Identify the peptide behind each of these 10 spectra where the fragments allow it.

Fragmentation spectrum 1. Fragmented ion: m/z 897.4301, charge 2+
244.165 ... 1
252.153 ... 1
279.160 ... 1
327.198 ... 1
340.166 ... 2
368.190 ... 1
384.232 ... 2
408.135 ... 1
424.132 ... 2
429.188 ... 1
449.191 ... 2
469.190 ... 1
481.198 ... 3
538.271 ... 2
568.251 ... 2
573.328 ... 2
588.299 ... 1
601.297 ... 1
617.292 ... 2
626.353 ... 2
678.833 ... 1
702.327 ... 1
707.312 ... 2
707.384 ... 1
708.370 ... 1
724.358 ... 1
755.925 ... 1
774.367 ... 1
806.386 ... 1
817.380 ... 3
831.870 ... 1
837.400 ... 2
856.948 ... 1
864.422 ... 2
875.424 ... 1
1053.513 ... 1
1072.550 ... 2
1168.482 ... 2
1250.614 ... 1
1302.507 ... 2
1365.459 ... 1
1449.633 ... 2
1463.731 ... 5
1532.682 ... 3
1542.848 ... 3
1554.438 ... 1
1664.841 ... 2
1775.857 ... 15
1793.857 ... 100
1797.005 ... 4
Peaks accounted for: 244.165 (y2), 327.198 (y3-H2O), 481.198 (b5-H2O), 573.328 (y5), 707.312 (y6-NH3), 724.358 (y6), 1449.633 (b14), 1463.731 (y14), 1532.682 (b15-H2O), 1664.841 (y16), 1793.857 (parent)
Peptide call: ESNPATINAATELDTPK + a sodium ion in place of a proton (+21.982 Da) (site open)
Match confidence: possible, 40%

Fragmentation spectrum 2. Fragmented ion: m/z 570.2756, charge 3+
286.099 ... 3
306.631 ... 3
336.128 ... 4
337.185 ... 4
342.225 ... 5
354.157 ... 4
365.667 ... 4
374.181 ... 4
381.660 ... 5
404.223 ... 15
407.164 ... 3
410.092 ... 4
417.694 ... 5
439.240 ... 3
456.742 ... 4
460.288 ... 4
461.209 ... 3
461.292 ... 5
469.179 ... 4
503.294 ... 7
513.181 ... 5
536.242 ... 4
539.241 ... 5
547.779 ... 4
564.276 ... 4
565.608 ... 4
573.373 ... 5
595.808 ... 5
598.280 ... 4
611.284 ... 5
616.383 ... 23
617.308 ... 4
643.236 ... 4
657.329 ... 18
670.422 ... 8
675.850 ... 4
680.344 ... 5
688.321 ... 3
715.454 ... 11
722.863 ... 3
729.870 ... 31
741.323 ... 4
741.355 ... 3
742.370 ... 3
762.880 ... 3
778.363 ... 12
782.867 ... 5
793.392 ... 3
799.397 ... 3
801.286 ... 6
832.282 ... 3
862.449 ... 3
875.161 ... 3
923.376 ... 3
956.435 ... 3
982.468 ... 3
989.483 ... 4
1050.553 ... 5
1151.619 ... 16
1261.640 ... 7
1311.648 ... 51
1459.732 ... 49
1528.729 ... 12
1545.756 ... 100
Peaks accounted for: 404.223 (y3), 503.294 (y4), 564.276 (parent-H2O^3), 616.383 (y5), 715.454 (y6), 729.870 (y12^2), 1050.553 (y9), 1151.619 (y10), 1311.648 (y11), 1528.729 (y13-NH3), 1545.756 (y13)
Peptide call: YSFC[+57.0215]TD[-18.0106]HTVLVQTR
Match confidence: unlikely, 30%
Other possibilities: YSFC[+57.0215]T[-18.0106]DHTVLVQTR, unlikely, 30%; YSFC[+57.0215]TDHT[-18.0106]VLVQTR, unlikely, 25%
Too few site-determining ions to place the modification firmly.

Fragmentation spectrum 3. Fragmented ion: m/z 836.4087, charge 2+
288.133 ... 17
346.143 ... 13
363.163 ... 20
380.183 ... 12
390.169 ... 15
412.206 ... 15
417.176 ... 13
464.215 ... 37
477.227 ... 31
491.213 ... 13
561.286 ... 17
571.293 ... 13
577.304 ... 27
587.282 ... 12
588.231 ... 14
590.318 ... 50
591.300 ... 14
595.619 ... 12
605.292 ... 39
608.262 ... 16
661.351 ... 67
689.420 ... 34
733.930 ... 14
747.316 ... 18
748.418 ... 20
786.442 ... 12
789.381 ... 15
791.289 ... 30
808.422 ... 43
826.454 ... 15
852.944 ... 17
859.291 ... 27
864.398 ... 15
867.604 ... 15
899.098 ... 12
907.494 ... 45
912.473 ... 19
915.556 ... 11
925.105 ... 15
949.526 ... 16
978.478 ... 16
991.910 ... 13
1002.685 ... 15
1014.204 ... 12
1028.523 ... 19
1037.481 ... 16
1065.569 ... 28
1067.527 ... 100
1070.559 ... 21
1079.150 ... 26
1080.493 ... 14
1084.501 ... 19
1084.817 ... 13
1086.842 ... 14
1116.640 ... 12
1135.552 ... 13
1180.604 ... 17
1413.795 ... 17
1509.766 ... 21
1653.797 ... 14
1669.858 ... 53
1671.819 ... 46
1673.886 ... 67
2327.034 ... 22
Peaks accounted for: 477.227 (y4), 577.304 (a6), 587.282 (b6-H2O), 590.318 (y5), 605.292 (b6), 661.351 (y6), 747.316 (b7-H2O), 808.422 (y7), 864.398 (b8), 907.494 (y8), 1067.527 (y9), 1180.604 (y10), 1671.819 (parent)
Peptide call: TGEGFLC[+57.0215]VFAINN[+0.9840]TK
Match confidence: possible, 55%
Other possibilities: TGEGFLC[+57.0215]VFAIN[+0.9840]NTK, possible, 40%
Too few site-determining ions to place the modification firmly.

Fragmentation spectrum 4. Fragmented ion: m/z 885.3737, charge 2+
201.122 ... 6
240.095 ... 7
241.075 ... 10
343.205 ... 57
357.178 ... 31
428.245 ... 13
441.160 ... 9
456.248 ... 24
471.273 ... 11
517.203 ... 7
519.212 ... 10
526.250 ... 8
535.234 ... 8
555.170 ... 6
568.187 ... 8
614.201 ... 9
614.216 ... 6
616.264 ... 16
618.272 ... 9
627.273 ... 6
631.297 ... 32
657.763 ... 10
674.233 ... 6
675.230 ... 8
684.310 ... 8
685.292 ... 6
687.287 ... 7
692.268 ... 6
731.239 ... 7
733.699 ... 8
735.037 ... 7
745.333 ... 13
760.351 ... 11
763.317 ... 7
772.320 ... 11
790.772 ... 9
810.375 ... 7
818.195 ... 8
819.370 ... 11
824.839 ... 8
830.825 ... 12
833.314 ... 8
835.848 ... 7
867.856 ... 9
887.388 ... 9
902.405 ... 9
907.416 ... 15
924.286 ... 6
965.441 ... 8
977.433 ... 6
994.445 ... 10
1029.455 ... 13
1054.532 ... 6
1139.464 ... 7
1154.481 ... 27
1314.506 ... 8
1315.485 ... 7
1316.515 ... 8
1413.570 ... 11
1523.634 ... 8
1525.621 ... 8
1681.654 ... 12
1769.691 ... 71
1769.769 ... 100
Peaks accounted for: 201.122 (a2), 343.205 (y3), 357.178 (b3), 456.248 (b4), 471.273 (y4), 555.170 (internal-C[+57.0215]C[+57.0215]SF), 616.264 (b5), 631.297 (y5), 657.763 (y10^2), 760.351 (y6), 835.848 (y13^2), 907.416 (y7), 977.433 (y8-NH3), 994.445 (y8), 1139.464 (b9), 1154.481 (y9), 1314.506 (y10), 1413.570 (y11), 1523.634 (y12-H2O)
Peptide call: VEQVC[+57.0215]C[+57.0215]SFEC[+57.0215]QPAR
Match confidence: confident, 99%

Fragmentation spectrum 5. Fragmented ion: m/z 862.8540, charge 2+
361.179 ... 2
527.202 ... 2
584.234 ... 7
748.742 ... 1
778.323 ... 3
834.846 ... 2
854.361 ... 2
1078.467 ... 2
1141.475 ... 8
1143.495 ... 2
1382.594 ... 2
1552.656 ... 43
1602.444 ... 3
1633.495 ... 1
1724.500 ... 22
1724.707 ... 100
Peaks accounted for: 361.179 (y3), 527.202 (b6), 584.234 (b7), 1141.475 (y11), 1382.594 (y14), 1552.656 (y16), 1724.707 (parent)
Peptide call: GDP[+15.9949]GPSGPP[+15.9949]GP[+15.9949]P[+15.9949]GDDGER
Match confidence: unlikely, 20%
Other possibilities: GDP[+15.9949]GPSGP[+15.9949]P[+15.9949]GPP[+15.9949]GDDGER, unlikely, 20%
Too few site-determining ions to place the modification firmly.

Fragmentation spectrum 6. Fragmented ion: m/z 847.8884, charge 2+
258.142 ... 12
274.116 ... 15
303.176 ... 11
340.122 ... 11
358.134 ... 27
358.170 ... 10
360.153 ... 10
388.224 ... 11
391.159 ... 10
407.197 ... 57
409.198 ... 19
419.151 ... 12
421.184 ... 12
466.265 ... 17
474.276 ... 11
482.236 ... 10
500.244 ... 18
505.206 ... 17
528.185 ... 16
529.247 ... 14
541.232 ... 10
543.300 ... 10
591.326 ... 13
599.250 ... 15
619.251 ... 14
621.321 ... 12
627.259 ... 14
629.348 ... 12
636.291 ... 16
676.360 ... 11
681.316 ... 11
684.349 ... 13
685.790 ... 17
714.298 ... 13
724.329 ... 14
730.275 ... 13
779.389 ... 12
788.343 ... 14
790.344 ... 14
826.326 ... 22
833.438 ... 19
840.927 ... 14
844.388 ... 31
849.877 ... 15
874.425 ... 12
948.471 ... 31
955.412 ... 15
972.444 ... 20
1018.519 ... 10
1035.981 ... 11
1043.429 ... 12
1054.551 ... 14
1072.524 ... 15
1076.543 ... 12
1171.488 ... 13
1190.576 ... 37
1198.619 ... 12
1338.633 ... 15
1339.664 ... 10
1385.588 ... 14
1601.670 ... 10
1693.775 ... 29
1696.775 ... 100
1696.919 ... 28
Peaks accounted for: 258.142 (y2-H2O), 340.122 (b3-H2O), 358.134 (b3), 407.197 (y3), 505.206 (b4), 591.326 (y5), 619.251 (b5), 730.275 (b6-NH3), 833.438 (y7), 948.471 (y8), 1076.543 (y9), 1190.576 (y10)
Peptide call: NN[+0.9840]QFNQDELALMEK
Match confidence: possible, 45%
Other possibilities: N[+0.9840]NQFNQDELALMEK, possible, 45%
Too few site-determining ions to place the modification firmly.

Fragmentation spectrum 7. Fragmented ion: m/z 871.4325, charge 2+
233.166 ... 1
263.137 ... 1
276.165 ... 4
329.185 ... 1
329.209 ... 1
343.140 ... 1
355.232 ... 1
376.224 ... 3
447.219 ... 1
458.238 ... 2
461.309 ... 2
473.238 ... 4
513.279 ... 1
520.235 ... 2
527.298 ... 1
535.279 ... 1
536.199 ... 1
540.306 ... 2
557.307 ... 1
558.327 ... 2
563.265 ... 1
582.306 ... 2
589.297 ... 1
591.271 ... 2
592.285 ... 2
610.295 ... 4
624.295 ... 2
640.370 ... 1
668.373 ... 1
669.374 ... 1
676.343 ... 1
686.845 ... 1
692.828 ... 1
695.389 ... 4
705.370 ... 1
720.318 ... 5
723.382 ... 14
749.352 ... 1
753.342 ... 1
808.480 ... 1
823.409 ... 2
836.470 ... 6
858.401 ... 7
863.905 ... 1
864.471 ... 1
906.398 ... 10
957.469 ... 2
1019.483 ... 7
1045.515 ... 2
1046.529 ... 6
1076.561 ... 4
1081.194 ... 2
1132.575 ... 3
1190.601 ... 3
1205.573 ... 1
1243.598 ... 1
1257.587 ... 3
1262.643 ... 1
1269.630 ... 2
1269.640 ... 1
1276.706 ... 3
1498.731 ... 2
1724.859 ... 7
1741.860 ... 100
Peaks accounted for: 276.165 (y2), 473.238 (b4), 520.235 (y4), 582.306 (a5), 591.271 (y5), 592.285 (b5-H2O), 610.295 (b5), 676.343 (b11^2), 692.828 (y11^2), 695.389 (a6), 705.370 (b6-H2O), 720.318 (y6), 723.382 (b6), 836.470 (b7), 906.398 (y7), 1019.483 (y8), 1132.575 (y9), 1269.630 (y10), 1741.860 (parent)
Peptide call: PFLDHLIWEAEDTR
Match confidence: confident, 99%

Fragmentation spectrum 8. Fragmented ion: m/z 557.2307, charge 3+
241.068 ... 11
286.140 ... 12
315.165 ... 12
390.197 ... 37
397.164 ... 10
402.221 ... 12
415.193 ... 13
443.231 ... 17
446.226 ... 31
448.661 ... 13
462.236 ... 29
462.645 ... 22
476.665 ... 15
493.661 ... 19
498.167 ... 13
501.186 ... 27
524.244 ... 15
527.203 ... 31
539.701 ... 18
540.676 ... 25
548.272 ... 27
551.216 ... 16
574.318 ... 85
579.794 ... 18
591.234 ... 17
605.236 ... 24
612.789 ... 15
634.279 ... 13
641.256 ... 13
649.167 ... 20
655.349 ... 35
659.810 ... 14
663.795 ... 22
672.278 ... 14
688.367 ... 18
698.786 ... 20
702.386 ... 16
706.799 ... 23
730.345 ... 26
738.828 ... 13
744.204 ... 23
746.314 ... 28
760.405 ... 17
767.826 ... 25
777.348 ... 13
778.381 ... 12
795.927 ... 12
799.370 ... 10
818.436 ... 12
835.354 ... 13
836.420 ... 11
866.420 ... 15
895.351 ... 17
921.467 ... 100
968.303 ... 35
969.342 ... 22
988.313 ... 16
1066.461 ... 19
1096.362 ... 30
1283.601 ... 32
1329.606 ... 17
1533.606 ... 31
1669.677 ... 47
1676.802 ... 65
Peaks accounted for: 390.197 (y4), 574.318 (y6), 579.794 (y11^2), 605.236 (b9^2), 659.810 (y12^2), 702.386 (y7), 968.303 (b7), 1096.362 (b8), 1669.677 (parent)
Peptide call: C[+119.0041]EC[+57.0215]HVGYQLAADGK
Match confidence: possible, 40%

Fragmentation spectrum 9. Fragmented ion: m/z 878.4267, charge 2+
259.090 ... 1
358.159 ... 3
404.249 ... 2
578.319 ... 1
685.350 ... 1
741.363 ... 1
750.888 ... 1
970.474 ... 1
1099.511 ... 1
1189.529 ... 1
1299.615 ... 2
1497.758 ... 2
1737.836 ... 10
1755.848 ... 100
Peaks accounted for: 259.090 (b2), 358.159 (b3), 404.249 (y4), 1099.511 (y9), 1299.615 (y11), 1497.758 (y13)
Peptide call: EEVVTVETWQEGSLK with a sodium ion in place of a proton (+21.982 Da) (unlocalised)
Match confidence: possible, 40%

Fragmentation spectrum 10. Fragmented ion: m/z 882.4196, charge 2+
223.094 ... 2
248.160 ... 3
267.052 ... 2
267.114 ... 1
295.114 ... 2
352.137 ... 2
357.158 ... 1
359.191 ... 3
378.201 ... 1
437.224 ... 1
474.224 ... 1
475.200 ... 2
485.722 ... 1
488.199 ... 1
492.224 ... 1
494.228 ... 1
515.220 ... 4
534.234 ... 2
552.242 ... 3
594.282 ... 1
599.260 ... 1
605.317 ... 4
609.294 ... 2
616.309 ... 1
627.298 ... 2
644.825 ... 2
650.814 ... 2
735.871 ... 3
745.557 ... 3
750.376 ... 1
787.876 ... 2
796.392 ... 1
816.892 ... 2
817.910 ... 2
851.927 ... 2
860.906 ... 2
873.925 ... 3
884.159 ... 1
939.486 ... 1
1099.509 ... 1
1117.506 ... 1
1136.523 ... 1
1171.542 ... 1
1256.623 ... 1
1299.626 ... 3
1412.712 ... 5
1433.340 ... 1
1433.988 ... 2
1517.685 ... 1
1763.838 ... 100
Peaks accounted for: 248.160 (y2), 267.114 (a2), 295.114 (b2), 352.137 (b3), 359.191 (y3-H2O), 534.234 (b5-H2O), 552.242 (b5), 609.294 (y5-H2O), 627.298 (y5), 816.892 (y14^2), 939.486 (y8), 1099.509 (y9), 1299.626 (y11), 1412.712 (y12), 1763.838 (parent)
Peptide call: MYGISLC[+57.0215]QAILDETK plus a sodium ion in place of a proton (+21.982 Da), site not determined
Match confidence: probable, 90%

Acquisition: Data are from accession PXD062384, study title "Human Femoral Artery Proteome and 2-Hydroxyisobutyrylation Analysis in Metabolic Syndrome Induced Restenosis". The material is from Homo sapiens. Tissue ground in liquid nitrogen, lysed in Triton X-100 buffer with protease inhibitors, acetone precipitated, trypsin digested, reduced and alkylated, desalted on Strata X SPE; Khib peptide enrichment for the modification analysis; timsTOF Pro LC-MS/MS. Protein digestion was performed with trypsin. The experiment used timsTOF Pro as its mass spectrometer. Peaks come from MaxQuant's processed lists, in which most multiply charged fragments are given as 1+.